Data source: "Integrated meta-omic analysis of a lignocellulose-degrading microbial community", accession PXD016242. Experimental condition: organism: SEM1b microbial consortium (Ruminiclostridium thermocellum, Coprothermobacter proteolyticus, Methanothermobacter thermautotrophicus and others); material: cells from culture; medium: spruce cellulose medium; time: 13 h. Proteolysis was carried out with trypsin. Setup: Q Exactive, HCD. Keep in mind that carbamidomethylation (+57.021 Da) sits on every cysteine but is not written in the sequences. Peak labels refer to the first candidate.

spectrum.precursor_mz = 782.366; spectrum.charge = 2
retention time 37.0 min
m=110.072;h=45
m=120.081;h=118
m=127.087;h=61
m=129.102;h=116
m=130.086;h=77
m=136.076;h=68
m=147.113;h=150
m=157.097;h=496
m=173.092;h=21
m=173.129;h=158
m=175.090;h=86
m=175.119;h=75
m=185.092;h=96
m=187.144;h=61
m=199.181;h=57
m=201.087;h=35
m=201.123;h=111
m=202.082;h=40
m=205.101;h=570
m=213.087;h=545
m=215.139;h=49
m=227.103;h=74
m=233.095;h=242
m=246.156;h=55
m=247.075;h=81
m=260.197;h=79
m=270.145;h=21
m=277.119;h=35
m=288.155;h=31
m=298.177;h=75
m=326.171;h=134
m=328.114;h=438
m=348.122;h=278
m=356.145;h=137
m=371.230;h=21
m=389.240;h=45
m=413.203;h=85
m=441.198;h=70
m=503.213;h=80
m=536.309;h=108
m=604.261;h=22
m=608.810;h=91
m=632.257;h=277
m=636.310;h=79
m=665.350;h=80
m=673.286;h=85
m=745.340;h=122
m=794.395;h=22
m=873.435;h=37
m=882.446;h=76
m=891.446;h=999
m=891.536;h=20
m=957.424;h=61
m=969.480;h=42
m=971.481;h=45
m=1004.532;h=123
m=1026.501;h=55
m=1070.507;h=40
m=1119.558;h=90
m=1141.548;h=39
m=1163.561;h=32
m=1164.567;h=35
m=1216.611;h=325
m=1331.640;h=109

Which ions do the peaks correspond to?
120.081 [imm(F)], 129.102 [y1-H2O], 130.086 [y1-NH3], 147.113 [y1], 185.092 [DP-CO internal], 205.101 [a2], 213.087 [DP internal], 227.103 [PE internal], 233.095 [b2], 247.075 [MD internal], 260.197 [y2], 277.119 [EF internal], 326.171 [PDI internal], 328.114 [DPD internal], 348.122 [b3], 356.145 [PEE internal], 371.230 [y3-H2O], 389.240 [y3], 441.198 [DPDI internal], 503.213 [PEEF internal], 536.309 [y4], 608.810 [y10++], 632.257 [PEEFE internal], 665.350 [y5], 673.286 [b6], 745.340 [PEEFEI internal], 794.395 [y6], 873.435 [y7-H2O], 891.446 [y7], 1004.532 [y8], 1119.558 [y9], 1216.611 [y10], 1331.640 [y11]

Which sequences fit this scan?
1) TMDPDIPEEFEIK - confident, 99%

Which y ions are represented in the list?
y1, y2, y3, y4, y5, y6, y7, y8, y9, y10 and y11.

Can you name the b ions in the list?
b2, b3 and b6.

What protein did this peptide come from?
TATA-box-binding protein (tbp, O27664, Methanothermobacter thermautotrophicus), residues 86 to 98.